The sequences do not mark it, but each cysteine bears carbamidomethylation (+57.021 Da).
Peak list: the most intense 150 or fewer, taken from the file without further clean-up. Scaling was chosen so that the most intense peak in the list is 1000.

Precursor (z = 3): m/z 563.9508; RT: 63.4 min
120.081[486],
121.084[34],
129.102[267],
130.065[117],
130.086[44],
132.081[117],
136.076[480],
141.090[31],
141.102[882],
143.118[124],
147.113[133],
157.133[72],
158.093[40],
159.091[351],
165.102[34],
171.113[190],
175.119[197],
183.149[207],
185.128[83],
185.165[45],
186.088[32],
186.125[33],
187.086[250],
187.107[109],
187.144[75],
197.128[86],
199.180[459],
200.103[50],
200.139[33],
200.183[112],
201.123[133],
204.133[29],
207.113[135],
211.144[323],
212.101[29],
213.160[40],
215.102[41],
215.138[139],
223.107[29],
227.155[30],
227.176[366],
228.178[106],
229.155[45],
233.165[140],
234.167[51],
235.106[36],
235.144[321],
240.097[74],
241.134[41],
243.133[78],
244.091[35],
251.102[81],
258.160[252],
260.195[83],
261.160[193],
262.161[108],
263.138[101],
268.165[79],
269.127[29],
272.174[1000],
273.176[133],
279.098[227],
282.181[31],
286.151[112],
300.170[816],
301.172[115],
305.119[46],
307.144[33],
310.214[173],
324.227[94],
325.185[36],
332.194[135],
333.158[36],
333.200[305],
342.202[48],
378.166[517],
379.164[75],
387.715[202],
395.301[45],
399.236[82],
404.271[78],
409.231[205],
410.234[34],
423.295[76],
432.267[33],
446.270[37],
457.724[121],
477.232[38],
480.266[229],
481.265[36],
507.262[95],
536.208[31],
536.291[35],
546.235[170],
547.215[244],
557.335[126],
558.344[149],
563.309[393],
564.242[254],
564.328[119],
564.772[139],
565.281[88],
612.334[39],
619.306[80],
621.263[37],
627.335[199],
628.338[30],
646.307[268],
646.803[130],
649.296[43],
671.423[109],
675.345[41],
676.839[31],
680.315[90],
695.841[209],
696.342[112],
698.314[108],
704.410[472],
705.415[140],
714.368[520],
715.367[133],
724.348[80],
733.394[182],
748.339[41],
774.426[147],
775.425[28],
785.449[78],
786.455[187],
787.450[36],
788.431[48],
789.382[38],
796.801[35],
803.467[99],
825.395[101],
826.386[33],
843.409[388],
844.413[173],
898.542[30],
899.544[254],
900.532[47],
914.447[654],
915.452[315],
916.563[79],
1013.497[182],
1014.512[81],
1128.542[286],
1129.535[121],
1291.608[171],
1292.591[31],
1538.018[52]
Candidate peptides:
- IWVYDVAESFAHPR (very strong, 99%)
Modified residues: none | Calculated monoisotopic mass: 1688.8311 Da | Intensity explained: 41% | Bond coverage: 12 of 13 | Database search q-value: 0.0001 | Protein: Cytoplasmic dynein 1 intermediate chain (PSYICH_LOCUS11928, A0A9P0CZT1) | Species: Psylliodes chrysocephalus | Order not shown by the fragments: I1-W2
Fragment assignments:
immonium F: 120.08
immonium F 13C: 121.08
immonium Y: 136.08
y1-NH3: 158.09
immonium W: 159.09
y1: 175.12
y2: 272.17
y2 13C: 273.18
b2: 300.17
b2 13C: 301.17
int VYD: 378.17
b3: 399.24
y3: 409.23
y3 13C: 410.23
y8^2: 457.72
int VYDV: 477.23
y4: 480.27
y4 13C: 481.27
y9^2: 507.26
int WVYD: 564.24
y5: 627.34
y5 13C: 628.34
y11^2: 646.31
y11^2 13C: 646.80
y12^2: 695.84
y12^2 13C: 696.34
y6: 714.37
y6 13C: 715.37
y7-H2O: 825.40
y7-NH3: 826.39
y7: 843.41
y7 13C: 844.41
y8: 914.45
y8 13C: 915.45
y10: 1128.54
y11: 1291.61

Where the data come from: The material is from Psylliodes chrysocephalus. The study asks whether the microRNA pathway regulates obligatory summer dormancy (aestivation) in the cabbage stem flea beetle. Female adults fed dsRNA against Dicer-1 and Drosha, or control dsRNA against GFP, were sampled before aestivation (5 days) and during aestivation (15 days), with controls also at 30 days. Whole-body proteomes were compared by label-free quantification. The sample: material: whole body, adult females (pool of 4). The protease used was trypsin. Run on Q Exactive, fragmented with HCD.